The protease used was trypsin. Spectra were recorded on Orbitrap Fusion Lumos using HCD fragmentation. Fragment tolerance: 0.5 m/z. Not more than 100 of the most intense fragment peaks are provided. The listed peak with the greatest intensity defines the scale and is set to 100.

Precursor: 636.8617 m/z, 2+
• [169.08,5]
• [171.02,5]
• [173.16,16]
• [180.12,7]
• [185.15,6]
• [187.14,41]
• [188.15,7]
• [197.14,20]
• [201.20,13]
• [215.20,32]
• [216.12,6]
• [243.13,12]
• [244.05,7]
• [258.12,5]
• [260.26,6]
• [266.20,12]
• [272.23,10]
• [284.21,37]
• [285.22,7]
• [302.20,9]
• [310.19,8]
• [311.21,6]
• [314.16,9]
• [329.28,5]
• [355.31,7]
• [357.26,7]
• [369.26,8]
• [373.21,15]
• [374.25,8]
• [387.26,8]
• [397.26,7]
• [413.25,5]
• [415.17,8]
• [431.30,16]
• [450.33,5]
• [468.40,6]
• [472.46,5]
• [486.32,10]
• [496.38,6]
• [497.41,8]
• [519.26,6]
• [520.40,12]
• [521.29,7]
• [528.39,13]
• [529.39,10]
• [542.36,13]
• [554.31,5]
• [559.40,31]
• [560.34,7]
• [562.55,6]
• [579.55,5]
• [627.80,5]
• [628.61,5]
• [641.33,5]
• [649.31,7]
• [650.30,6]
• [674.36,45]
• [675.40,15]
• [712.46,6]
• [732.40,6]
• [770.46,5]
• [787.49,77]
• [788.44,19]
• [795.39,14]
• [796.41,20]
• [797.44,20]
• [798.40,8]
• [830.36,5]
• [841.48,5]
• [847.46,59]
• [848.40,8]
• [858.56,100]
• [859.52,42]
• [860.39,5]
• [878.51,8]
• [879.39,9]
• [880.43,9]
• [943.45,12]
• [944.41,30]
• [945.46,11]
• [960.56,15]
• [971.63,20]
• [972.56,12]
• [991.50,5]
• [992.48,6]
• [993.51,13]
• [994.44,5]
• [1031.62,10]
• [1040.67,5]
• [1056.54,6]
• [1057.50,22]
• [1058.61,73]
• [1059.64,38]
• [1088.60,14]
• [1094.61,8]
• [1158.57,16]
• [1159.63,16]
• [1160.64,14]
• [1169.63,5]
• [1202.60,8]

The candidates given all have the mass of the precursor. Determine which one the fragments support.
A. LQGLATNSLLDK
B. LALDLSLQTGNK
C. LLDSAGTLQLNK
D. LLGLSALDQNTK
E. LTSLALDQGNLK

E, sequence LTSLALDQGNLK.

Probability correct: 0.99
Peak assignments:
260.26 → y2
374.25 → y3
431.30 → y4
559.40 → y5
674.36 → y6
787.49 → y7
858.56 → y8
971.63 → y9
1058.61 → y10
1159.63 → y11
215.20 → b2
302.20 → b3
415.17 → b4
486.32 → b5
243.13 → y2-NH3
357.26 → y3-NH3
542.36 → y5-NH3
770.46 → y7-NH3
841.48 → y8-NH3
1040.67 → y10-H2O
197.14 → b2-H2O
284.21 → b3-H2O
397.26 → b4-H2O
468.40 → b5-H2O
187.14 → a2
387.26 → a4
560.34 → y5 M+1
675.40 → y6 M+1
788.44 → y7 M+1
859.52 → y8 M+1
972.56 → y9 M+1
1059.64 → y10 M+1
1160.64 → y11 M+1